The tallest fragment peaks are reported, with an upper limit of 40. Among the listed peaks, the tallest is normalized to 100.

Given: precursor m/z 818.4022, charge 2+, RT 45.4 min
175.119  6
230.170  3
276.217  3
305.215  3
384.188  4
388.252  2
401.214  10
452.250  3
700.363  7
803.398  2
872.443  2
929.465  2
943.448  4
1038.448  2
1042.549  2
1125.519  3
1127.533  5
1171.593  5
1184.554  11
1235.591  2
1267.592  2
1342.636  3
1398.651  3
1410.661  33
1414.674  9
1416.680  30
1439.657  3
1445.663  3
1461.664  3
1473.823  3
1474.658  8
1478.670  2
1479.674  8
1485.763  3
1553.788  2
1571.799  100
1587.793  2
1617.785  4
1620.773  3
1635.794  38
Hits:
1. [+304.2071]-M[+15.9949]GPSGGEGIEPER - near certain, 99%
Chemical formula: C61[13C]7H111N17[15N]2O25S
Precursor mass error: +0.2 ppm
Cleavages seen: 6 of 12
Neutral mass: 1634.790 Da
Explained peaks: y1 175.119; whole tag 305.215; y3-NH3 384.188; y3 401.214; b1 452.250; y6 700.363; b7-CH4SO 872.443; b8-CH4SO 929.465; y9 943.448; b9-CH4SO 1042.549; y11 1127.533; b10-CH4SO 1171.593; y12 1184.554; b10 1235.591; prec 1635.794

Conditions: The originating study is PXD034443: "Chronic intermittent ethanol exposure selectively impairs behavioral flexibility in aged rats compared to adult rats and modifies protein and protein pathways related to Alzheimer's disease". organism=Rattus norvegicus. Digest: trypsin. Spectra were acquired on Q Exactive HF.